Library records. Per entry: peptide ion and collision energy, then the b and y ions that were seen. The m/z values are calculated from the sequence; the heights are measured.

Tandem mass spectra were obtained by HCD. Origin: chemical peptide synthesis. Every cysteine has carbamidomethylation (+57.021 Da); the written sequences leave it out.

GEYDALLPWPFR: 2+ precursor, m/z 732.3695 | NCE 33
#1 x=175.119 int=8 assignment=y1+
#2 x=187.071 int=13 assignment=b2+
#3 x=322.187 int=1 assignment=y2+
#4 x=350.135 int=15 assignment=b3+
#5 x=419.240 int=17 assignment=y3+
#6 x=465.162 int=4 assignment=b4+
#7 x=536.199 int=5 assignment=b5+
#8 x=605.319 int=5 assignment=y4+
#9 x=649.283 int=3 assignment=b6+
#10 x=702.372 int=100 assignment=y5+
#11 x=762.367 int=1 assignment=b7+
#12 x=815.456 int=36 assignment=y6+
#13 x=928.540 int=21 assignment=y7+
#14 x=999.577 int=13 assignment=y8+
#15 x=1114.604 int=14 assignment=y9+
#16 x=1277.668 int=4 assignment=y10+

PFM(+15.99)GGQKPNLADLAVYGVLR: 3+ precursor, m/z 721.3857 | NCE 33
#1 x=175.119 int=17 assignment=y1+
#2 x=245.128 int=2 assignment=b2+
#3 x=288.203 int=10 assignment=y2+
#4 x=387.271 int=4 assignment=y3+
#5 x=392.164 int=2 assignment=b3+
#6 x=444.293 int=22 assignment=y4+
#7 x=607.356 int=34 assignment=y5+
#8 x=706.425 int=32 assignment=y6+
#9 x=777.462 int=61 assignment=y7+
#10 x=859.413 int=2 assignment=b8+
#11 x=890.546 int=38 assignment=y8+
#12 x=1005.573 int=87 assignment=y9+
#13 x=1076.610 int=100 assignment=y10+
#14 x=1189.694 int=18 assignment=y11+
#15 x=1303.737 int=7 assignment=y12+

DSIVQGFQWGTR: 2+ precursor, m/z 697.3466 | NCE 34
#1 x=175.119 int=18 assignment=y1+
#2 x=203.066 int=11 assignment=b2+
#3 x=276.167 int=3 assignment=y2+
#4 x=316.150 int=34 assignment=b3+
#5 x=333.188 int=13 assignment=y3+
#6 x=415.219 int=7 assignment=b4+
#7 x=490.241 int=2 assignment=y8++
#8 x=519.267 int=18 assignment=y4+
#9 x=543.277 int=1 assignment=b5+
#10 x=596.317 int=2 assignment=y10++
#11 x=647.326 int=13 assignment=y5+
#12 x=747.367 int=1 assignment=b7+
#13 x=794.394 int=13 assignment=y6+
#14 x=851.416 int=100 assignment=y7+
#15 x=979.474 int=87 assignment=y8+
#16 x=1061.505 int=3 assignment=b9+
#17 x=1078.543 int=51 assignment=y9+
#18 x=1191.627 int=2 assignment=y10+

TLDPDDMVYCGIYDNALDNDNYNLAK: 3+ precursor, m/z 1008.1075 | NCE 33
#1 x=147.113 int=47 assignment=y1+
#2 x=215.139 int=41 assignment=b2+
#3 x=218.150 int=46 assignment=y2+
#4 x=330.166 int=54 assignment=b3+
#5 x=331.234 int=23 assignment=y3+
#6 x=445.277 int=41 assignment=y4+
#7 x=608.340 int=26 assignment=y5+
#8 x=657.273 int=14 assignment=b6+
#9 x=722.383 int=38 assignment=y6+
#10 x=788.313 int=23 assignment=b7+
#11 x=837.410 int=24 assignment=y7+
#12 x=887.382 int=56 assignment=b8+
#13 x=951.453 int=64 assignment=y8+
#14 x=986.939 int=57 assignment=y17++
#15 x=1050.445 int=20 assignment=b9+
#16 x=1066.480 int=100 assignment=y9+
#17 x=1068.471 int=13 assignment=y18++
#18 x=1179.564 int=84 assignment=y10+
#19 x=1250.601 int=27 assignment=y11+
#20 x=1267.497 int=13 assignment=b11+
#21 x=1364.644 int=13 assignment=y12+
#22 x=1380.581 int=9 assignment=b12+
#23 x=1479.671 int=25 assignment=y13+
#24 x=1642.734 int=23 assignment=y14+
#25 x=1812.840 int=9 assignment=y16+

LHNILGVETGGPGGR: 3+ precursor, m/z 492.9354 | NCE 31
#1 x=175.119 int=47 assignment=y1+
#2 x=193.611 int=40 assignment=y4++
#3 x=222.122 int=7 assignment=y5++
#4 x=250.632 int=7 assignment=y6++
#5 x=251.150 int=55 assignment=b2+
#6 x=289.162 int=27 assignment=y3+
#7 x=301.156 int=10 assignment=y7++
#8 x=365.193 int=37 assignment=b3+
#9 x=365.678 int=5 assignment=y8++
#10 x=386.215 int=50 assignment=y4+
#11 x=415.212 int=6 assignment=y9++
#12 x=443.236 int=43 assignment=y5+
#13 x=478.277 int=37 assignment=b4+
#14 x=500.258 int=100 assignment=y6+
#15 x=500.265 int=100 assignment=y11++
#16 x=591.361 int=11 assignment=b5+
#17 x=601.305 int=86 assignment=y7+
#18 x=648.383 int=54 assignment=b6+
#19 x=730.348 int=39 assignment=y8+
#20 x=747.451 int=38 assignment=b7+
#21 x=829.416 int=34 assignment=y9+
#22 x=876.494 int=10 assignment=b8+
#23 x=886.438 int=6 assignment=y10+
#24 x=999.522 int=1 assignment=y11+
#25 x=1034.563 int=2 assignment=b10+

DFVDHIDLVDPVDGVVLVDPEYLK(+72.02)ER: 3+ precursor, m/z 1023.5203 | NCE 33
#1 x=175.119 int=9 assignment=y1+
#2 x=304.162 int=2 assignment=y2+
#3 x=503.764 int=5 assignment=y7++
#4 x=504.278 int=6 assignment=y3+
#5 x=585.277 int=5 assignment=b10++
#6 x=614.257 int=8 assignment=b5+
#7 x=617.362 int=5 assignment=y4+
#8 x=633.804 int=6 assignment=b11++
#9 x=683.338 int=2 assignment=b12++
#10 x=727.341 int=7 assignment=b6+
#11 x=769.362 int=11 assignment=b14++
#12 x=780.425 int=8 assignment=y5+
#13 x=842.368 int=10 assignment=b7+
#14 x=909.468 int=4 assignment=y6+
#15 x=955.452 int=16 assignment=b8+
#16 x=1006.520 int=100 assignment=y7+
#17 x=1054.520 int=29 assignment=b9+
#18 x=1121.547 int=37 assignment=y8+
#19 x=1169.547 int=47 assignment=b10+
#20 x=1220.616 int=23 assignment=y9+
#21 x=1333.700 int=19 assignment=y10+
#22 x=1432.768 int=13 assignment=y11+
#23 x=1537.717 int=9 assignment=b14+
#24 x=1636.785 int=3 assignment=b15+

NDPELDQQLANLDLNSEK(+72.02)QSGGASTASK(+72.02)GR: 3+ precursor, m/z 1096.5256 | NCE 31
#1 x=175.119 int=26 assignment=y1+
#2 x=230.077 int=8 assignment=b2+
#3 x=232.140 int=62 assignment=y2+
#4 x=295.666 int=2 assignment=y5++
#5 x=327.130 int=10 assignment=b3+
#6 x=389.706 int=2 assignment=y7++
#7 x=432.257 int=21 assignment=y3+
#8 x=456.173 int=13 assignment=b4+
#9 x=482.246 int=3 assignment=y10++
#10 x=519.289 int=53 assignment=y4+
#11 x=525.762 int=2 assignment=y11++
#12 x=569.257 int=10 assignment=b5+
#13 x=589.792 int=4 assignment=y12++
#14 x=590.326 int=25 assignment=y5+
#15 x=684.284 int=8 assignment=b6+
#16 x=689.850 int=3 assignment=y13++
#17 x=691.373 int=25 assignment=y6+
#18 x=754.371 int=1 assignment=y14++
#19 x=778.405 int=64 assignment=y7+
#20 x=797.887 int=1 assignment=y15++
#21 x=812.342 int=18 assignment=b7+
#22 x=849.442 int=15 assignment=y8+
#23 x=854.908 int=5 assignment=y16++
#24 x=906.464 int=40 assignment=y9+
#25 x=911.451 int=4 assignment=y17++
#26 x=940.401 int=22 assignment=b8+
#27 x=963.485 int=74 assignment=y10+
#28 x=1025.506 int=5 assignment=y19++
#29 x=1050.517 int=100 assignment=y11+
#30 x=1053.485 int=34 assignment=b9+
#31 x=1055.500 int=15 assignment=b18++
#32 x=1082.527 int=5 assignment=y20++
#33 x=1124.522 int=33 assignment=b10+
#34 x=1174.588 int=1 assignment=y22++
#35 x=1178.576 int=56 assignment=y12+
#36 x=1238.565 int=17 assignment=b11+
#37 x=1302.647 int=1 assignment=y24++
#38 x=1351.649 int=21 assignment=b12+
#39 x=1378.692 int=22 assignment=y13+
#40 x=1466.676 int=1 assignment=b13+
#41 x=1507.735 int=6 assignment=y14+
#42 x=1528.718 int=1 assignment=b28++
#43 x=1529.750 int=1 assignment=y28++
#44 x=1579.760 int=2 assignment=b14+
#45 x=1594.767 int=6 assignment=y15+
#46 x=1708.810 int=1 assignment=y16+
#47 x=1780.835 int=1 assignment=b16+
#48 x=1821.894 int=1 assignment=y17+
#49 x=1909.877 int=5 assignment=b17+

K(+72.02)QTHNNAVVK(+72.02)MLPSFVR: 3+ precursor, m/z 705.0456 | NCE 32
#1 x=175.119 int=17 assignment=y1+
#2 x=274.187 int=3 assignment=y2+
#3 x=284.148 int=1 assignment=b4++
#4 x=303.174 int=16 assignment=y5++
#5 x=329.182 int=4 assignment=b2+
#6 x=359.716 int=2 assignment=y6++
#7 x=398.191 int=30 assignment=b6++
#8 x=421.256 int=2 assignment=y3+
#9 x=430.230 int=1 assignment=b3+
#10 x=433.709 int=49 assignment=b7++
#11 x=483.244 int=17 assignment=b8++
#12 x=508.288 int=11 assignment=y4+
#13 x=525.294 int=8 assignment=y8++
#14 x=532.778 int=4 assignment=b9++
#15 x=567.289 int=3 assignment=b4+
#16 x=574.828 int=1 assignment=y9++
#17 x=605.341 int=100 assignment=y5+
#18 x=632.836 int=10 assignment=b10++
#19 x=681.331 int=4 assignment=b5+
#20 x=698.356 int=1 assignment=b11++
#21 x=718.425 int=42 assignment=y6+
#22 x=795.374 int=8 assignment=b6+
#23 x=803.424 int=1 assignment=b13++
#24 x=842.454 int=1 assignment=y14++
#25 x=849.465 int=57 assignment=y7+
#26 x=866.411 int=32 assignment=b7+
#27 x=892.977 int=1 assignment=y15++
#28 x=965.480 int=30 assignment=b8+
#29 x=1049.581 int=32 assignment=y8+
#30 x=1064.548 int=36 assignment=b9+
#31 x=1148.650 int=30 assignment=y9+
#32 x=1247.718 int=3 assignment=y10+
#33 x=1264.664 int=5 assignment=b10+
#34 x=1318.755 int=1 assignment=y11+
#35 x=1395.705 int=3 assignment=b11+
#36 x=1432.798 int=1 assignment=y12+
#37 x=1508.789 int=3 assignment=b12+

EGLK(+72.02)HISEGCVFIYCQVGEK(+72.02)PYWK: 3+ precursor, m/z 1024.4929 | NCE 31
#1 x=147.113 int=25 assignment=y1+
#2 x=297.158 int=2 assignment=y4++
#3 x=300.155 int=4 assignment=b3+
#4 x=333.192 int=32 assignment=y2+
#5 x=483.748 int=2 assignment=b8++
#6 x=490.248 int=1 assignment=y7++
#7 x=496.255 int=7 assignment=y3+
#8 x=500.271 int=5 assignment=b4+
#9 x=593.308 int=98 assignment=y4+
#10 x=637.330 int=7 assignment=b5+
#11 x=750.414 int=9 assignment=b6+
#12 x=793.424 int=37 assignment=y5+
#13 x=837.446 int=9 assignment=b7+
#14 x=922.467 int=5 assignment=y6+
#15 x=933.432 int=1 assignment=b15++
#16 x=966.489 int=7 assignment=b8+
#17 x=979.488 int=100 assignment=y7+
#18 x=997.461 int=1 assignment=b16++
#19 x=1023.511 int=7 assignment=b9+
#20 x=1053.495 int=3 assignment=y16++
#21 x=1078.557 int=24 assignment=y8+
#22 x=1140.027 int=3 assignment=b19++
#23 x=1206.615 int=15 assignment=y9+
#24 x=1218.074 int=2 assignment=y19++
#25 x=1288.612 int=2 assignment=b21++
#26 x=1471.714 int=3 assignment=y23++
#27 x=1542.762 int=1 assignment=b13+

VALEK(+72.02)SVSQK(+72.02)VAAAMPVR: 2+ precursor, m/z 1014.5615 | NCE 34
#1 x=171.113 int=16 assignment=b2+
#2 x=175.119 int=24 assignment=y1+
#3 x=274.187 int=2 assignment=y2+
#4 x=284.197 int=11 assignment=b3+
#5 x=371.240 int=47 assignment=y3+
#6 x=413.239 int=10 assignment=b4+
#7 x=502.281 int=28 assignment=y4+
#8 x=573.318 int=24 assignment=y5+
#9 x=613.356 int=7 assignment=b5+
#10 x=644.355 int=25 assignment=y6+
#11 x=700.388 int=5 assignment=b6+
#12 x=715.392 int=43 assignment=y7+
#13 x=728.406 int=2 assignment=b13++
#14 x=799.456 int=4 assignment=b7+
#15 x=814.460 int=29 assignment=y8+
#16 x=886.488 int=2 assignment=b8+
#17 x=1014.576 int=31 assignment=y9+
#18 x=1142.635 int=23 assignment=y10+
#19 x=1214.663 int=3 assignment=b10+
#20 x=1229.667 int=100 assignment=y11+
#21 x=1328.735 int=31 assignment=y12+
#22 x=1415.767 int=68 assignment=y13+
#23 x=1615.884 int=15 assignment=y14+
#24 x=1744.926 int=4 assignment=y15+

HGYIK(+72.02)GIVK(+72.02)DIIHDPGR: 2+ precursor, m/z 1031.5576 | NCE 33
#1 x=175.119 int=9 assignment=y1+
#2 x=195.088 int=18 assignment=b2+
#3 x=329.193 int=100 assignment=y3+
#4 x=358.151 int=23 assignment=b3+
#5 x=444.220 int=4 assignment=y4+
#6 x=471.235 int=12 assignment=b4+
#7 x=581.279 int=11 assignment=y5+
#8 x=671.351 int=13 assignment=b5+
#9 x=694.363 int=5 assignment=y6+
#10 x=728.373 int=7 assignment=b6+
#11 x=796.444 int=3 assignment=y13++
#12 x=807.447 int=11 assignment=y7+
#13 x=841.457 int=8 assignment=b7+
#14 x=922.474 int=5 assignment=y8+
#15 x=940.525 int=6 assignment=b8+
#16 x=1122.590 int=10 assignment=y9+
#17 x=1140.641 int=5 assignment=b9+
#18 x=1221.659 int=13 assignment=y10+
#19 x=1255.668 int=8 assignment=b10+
#20 x=1334.743 int=4 assignment=y11+
#21 x=1368.752 int=5 assignment=b11+
#22 x=1391.764 int=21 assignment=y12+
#23 x=1591.880 int=18 assignment=y13+
#24 x=1704.964 int=7 assignment=y14+
#25 x=1733.922 int=17 assignment=b14+
#26 x=1868.028 int=5 assignment=y15+

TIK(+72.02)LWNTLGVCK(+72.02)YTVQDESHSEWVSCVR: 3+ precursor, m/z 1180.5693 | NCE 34
#1 x=175.119 int=30 assignment=y1+
#2 x=215.139 int=15 assignment=b2+
#3 x=415.255 int=100 assignment=b3+
#4 x=528.339 int=19 assignment=b4+
#5 x=1022.472 int=10 assignment=y8+

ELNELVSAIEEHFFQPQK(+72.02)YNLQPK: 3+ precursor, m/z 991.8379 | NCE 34
#1 x=147.113 int=62 assignment=y1+
#2 x=243.134 int=34 assignment=b2+
#3 x=244.166 int=76 assignment=y2+
#4 x=357.177 int=71 assignment=b3+
#5 x=486.219 int=28 assignment=b4+
#6 x=594.325 int=19 assignment=y9++
#7 x=762.414 int=19 assignment=y6+
#8 x=1138.571 int=21 assignment=y18++
#9 x=1187.642 int=74 assignment=y9+
#10 x=1188.081 int=29 assignment=b19++
#11 x=1188.105 int=29 assignment=y19++
#12 x=1462.769 int=100 assignment=y11+